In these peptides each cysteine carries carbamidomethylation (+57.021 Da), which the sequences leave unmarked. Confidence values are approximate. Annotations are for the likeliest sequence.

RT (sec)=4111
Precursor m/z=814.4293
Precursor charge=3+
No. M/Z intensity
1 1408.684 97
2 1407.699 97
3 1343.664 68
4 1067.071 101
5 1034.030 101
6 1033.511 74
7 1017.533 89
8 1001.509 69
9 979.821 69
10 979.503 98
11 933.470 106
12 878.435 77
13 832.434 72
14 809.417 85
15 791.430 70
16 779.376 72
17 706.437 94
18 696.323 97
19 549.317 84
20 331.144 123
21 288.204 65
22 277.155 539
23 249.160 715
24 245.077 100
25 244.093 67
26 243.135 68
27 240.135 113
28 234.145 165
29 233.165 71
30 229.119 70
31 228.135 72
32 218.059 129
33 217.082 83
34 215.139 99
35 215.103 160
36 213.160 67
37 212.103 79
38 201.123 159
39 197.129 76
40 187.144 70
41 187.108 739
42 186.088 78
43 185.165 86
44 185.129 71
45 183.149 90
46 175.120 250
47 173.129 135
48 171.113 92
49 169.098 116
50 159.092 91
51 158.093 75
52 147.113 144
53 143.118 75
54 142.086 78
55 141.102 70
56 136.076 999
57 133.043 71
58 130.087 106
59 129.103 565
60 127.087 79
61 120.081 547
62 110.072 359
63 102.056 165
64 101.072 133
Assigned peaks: 147.113 = y1 +K, 234.145 = y2 +S, 696.323 = y6, 809.417 = y7 +L, 1407.699 = y12, 933.470 = y16++, 1033.511 = y18++ +SL, 277.155 = b2 +YL, 129.103 = y1-H2O, 130.087 = y1-NH3, 1017.533 = b9-NH3, 249.160 = a2, 331.144 = LGC internal, 133.043 = immonium C(cam), 136.076 = immonium Y
Best hit: YLVSLGCIKPLCDLLTVM[Oxidation]DSK [0.90]
PTMs: oxidation on M18 | Molecular formula: C107H181N25O33S3 | Mass error: +10.0 ppm | Bond coverage: 8 of 20 | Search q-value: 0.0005 | From protein: Importin subunit alpha-7 (KPNA6, O60684) | Protein positions: 416-436 | Measured neutral mass: 2440.266 Da | Stretches of unproven order: Y1-L2, S4-L5, G6-K9, P10-L14, T16-D19

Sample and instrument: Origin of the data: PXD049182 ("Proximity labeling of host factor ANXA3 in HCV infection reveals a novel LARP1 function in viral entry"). The study looks for host proteins near annexin A3 (ANXA3) in hepatitis C virus-infected hepatoma cells, using BioID2 proximity labeling with SILAC quantification. ANXA3-BioID2 or BioID2-only cells, HCV-infected or uninfected, were biotin-labeled. Recorded for this sample: organism: Homo sapiens; hepatitis C virus; strain: Huh7.5; material: cell lysate streptavidin pull-down; extract: biotinylated proteins, streptavidin enrichment, in-gel trypsin digest. The digestion used trypsin. Setup: Q Exactive, HCD.